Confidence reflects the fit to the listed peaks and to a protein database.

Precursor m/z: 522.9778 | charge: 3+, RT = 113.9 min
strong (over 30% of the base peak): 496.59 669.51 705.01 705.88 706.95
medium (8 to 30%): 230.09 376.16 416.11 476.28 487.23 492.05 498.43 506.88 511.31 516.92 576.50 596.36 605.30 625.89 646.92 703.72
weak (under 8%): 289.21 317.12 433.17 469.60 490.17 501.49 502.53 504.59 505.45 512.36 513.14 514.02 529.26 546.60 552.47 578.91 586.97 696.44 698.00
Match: [TMT6plex]-SAAAGALGSPGLPLR
Assignment confidence: possible, 60%
Measured neutral mass: 1565.912 Da
Peak assignments:
289.21 → a1
317.12 → b1
498.43 → y4
506.88 → b10²⁺
625.89 → y14²⁺

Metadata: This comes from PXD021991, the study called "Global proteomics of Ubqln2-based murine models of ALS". The study covers Homo sapiens and Mus musculus. Recorded for this sample: material: hippocampus; tmt channels: Ubqln2 knockout and wild type littermates mixed; method: TMT10-plex SPS-MS3, Orbitrap Fusion; fraction: 6. The digest was prepared with trypsin. Dissociation method: CID. Low-resolution MS/MS; allow 0.5 m/z on fragment masses.